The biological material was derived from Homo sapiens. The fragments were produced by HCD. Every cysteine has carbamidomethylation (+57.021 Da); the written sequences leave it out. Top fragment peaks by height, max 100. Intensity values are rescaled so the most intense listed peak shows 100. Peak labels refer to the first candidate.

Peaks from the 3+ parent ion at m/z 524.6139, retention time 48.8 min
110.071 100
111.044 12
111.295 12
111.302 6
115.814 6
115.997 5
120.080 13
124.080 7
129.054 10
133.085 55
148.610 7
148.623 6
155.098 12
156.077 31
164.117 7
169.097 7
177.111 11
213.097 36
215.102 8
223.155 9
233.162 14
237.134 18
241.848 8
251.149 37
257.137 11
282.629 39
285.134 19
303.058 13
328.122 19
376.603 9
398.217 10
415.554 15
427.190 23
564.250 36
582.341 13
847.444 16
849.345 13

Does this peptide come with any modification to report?
No, nothing to report.

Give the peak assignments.
- 156.08: y1
- 213.10: y2
- 328.12: y3
- 427.19: y4
- 564.25: y5
- 282.63: y5^2
- 847.44: y8
- 415.55: y11^3
- 215.10: b2
- 223.16: int LH-28
- 237.13: int VH
- 251.15: int LH
- 257.14: int HF-28
- 285.13: int HF
- 398.22: int LHF
- 110.07: imm(H)
- 120.08: imm(F)

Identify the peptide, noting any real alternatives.
VDLHFIALVHVDGH
Certainty: 99%
Lower-ranked matches: nothing close